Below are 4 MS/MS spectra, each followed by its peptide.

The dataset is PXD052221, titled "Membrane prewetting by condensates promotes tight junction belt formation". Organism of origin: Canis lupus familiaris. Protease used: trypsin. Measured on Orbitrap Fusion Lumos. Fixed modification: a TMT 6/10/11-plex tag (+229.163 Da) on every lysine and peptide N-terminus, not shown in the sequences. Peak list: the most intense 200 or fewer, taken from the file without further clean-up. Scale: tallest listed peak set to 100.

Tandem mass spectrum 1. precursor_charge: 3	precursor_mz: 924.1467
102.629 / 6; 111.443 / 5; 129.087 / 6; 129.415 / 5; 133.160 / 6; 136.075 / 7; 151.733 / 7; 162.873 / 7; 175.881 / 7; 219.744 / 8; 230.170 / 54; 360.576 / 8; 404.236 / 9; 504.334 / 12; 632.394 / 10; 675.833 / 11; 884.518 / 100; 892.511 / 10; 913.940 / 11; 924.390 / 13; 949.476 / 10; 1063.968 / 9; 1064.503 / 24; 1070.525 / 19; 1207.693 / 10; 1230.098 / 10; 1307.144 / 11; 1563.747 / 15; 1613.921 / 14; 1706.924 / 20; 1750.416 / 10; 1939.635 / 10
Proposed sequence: SSGSGSSVADERVDYVVVDQQK (90%)
Fragment ions: 504.334 is y2, 632.394 is y3, 1207.693 is y8, 1706.924 is y12, 404.236 is b2, 949.476 is b9, 1064.503 is b10, 1563.747 is b14, 136.075 is immonium Y, 230.170 is whole tag

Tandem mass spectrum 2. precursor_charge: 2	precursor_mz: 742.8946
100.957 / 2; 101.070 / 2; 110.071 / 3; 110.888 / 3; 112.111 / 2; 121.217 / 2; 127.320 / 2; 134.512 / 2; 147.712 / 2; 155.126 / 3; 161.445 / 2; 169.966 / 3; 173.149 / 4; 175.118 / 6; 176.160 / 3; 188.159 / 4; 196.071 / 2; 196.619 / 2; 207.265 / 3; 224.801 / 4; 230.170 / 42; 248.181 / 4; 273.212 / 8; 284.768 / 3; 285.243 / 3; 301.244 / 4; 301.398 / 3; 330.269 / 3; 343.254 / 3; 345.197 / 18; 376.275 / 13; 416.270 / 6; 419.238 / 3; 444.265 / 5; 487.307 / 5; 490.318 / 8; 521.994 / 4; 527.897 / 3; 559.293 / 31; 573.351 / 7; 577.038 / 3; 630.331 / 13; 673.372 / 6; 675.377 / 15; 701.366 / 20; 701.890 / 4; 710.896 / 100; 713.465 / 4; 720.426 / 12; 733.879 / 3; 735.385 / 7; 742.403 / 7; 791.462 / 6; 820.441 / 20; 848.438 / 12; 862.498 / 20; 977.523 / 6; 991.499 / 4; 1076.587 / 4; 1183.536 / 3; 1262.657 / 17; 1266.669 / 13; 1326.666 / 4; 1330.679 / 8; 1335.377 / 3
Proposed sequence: DVDAAFM(+15.99)NK (95%)
Fragment ions: 376.275 is y1, 490.318 is y2, 345.197 is b1, 444.265 is b2, 559.293 is b3, 630.331 is b4, 701.366 is b5, 848.438 is b6, 573.351 is y3-CH4SO, 720.426 is y4-CH4SO, 791.462 is y5-CH4SO, 862.498 is y6-CH4SO, 977.523 is y7-CH4SO, 1076.587 is y8-CH4SO, 416.270 is a2, 673.372 is a5, 820.441 is a6, 710.896 is p-CH4SO++, 230.170 is whole tag

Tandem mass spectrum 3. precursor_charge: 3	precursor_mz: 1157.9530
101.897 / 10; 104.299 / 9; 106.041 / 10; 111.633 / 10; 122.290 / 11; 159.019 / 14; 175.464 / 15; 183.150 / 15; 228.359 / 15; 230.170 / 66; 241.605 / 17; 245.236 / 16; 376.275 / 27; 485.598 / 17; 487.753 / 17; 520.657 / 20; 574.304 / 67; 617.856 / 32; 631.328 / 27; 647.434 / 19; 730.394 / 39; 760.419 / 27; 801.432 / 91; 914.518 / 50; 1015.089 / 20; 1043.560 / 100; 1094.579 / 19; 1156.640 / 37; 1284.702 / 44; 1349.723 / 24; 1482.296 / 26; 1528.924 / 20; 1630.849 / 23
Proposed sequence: TQDGVALEIQPLNSQEGIDNEEKEK (90%)
Fragment ions: 376.275 is y1, 617.856 is y6++, 1349.723 is y7, 760.419 is y9++, 1094.579 is y15++, 574.304 is b3, 631.328 is b4, 730.394 is b5, 801.432 is b6, 914.518 is b7, 1043.560 is b8, 1284.702 is b10, 230.170 is whole tag

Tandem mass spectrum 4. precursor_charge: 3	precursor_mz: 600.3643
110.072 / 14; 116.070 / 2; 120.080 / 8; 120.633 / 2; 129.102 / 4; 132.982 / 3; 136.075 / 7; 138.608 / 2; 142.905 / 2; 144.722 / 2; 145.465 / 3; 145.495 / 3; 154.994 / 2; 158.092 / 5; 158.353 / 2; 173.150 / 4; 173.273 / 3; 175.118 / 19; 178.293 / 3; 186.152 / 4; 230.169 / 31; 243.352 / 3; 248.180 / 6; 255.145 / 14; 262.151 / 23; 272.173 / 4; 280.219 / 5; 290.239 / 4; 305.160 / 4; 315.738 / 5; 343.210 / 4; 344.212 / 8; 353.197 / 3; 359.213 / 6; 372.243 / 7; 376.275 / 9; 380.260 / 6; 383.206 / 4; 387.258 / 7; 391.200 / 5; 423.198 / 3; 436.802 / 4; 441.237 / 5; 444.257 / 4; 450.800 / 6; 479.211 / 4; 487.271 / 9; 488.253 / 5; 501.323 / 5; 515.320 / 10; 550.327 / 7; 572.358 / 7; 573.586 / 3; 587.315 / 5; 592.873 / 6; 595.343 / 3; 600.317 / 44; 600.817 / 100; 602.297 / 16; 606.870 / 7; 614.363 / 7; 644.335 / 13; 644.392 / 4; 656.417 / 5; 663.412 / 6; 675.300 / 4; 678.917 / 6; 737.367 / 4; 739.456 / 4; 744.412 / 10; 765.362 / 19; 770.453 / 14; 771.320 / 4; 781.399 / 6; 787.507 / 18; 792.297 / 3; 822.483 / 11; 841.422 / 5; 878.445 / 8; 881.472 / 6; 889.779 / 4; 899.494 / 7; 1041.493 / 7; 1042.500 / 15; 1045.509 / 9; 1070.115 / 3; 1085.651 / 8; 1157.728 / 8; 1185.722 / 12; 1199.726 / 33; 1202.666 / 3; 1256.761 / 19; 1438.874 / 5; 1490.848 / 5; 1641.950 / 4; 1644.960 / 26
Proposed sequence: KAELEGVAVTAPR (99%)
Fragment ions: 175.118 is y1, 272.173 is y2, 343.210 is y3, 444.257 is y4, 614.363 is y6, 770.453 is y8, 899.494 is y9, 787.507 is b3, 450.800 is b4++, 515.320 is b5++, 1185.722 is b7, 1256.761 is b8, 158.092 is y1-NH3, 255.145 is y2-NH3, 1438.874 is b10-H2O, 1157.728 is a7, 230.169 is whole tag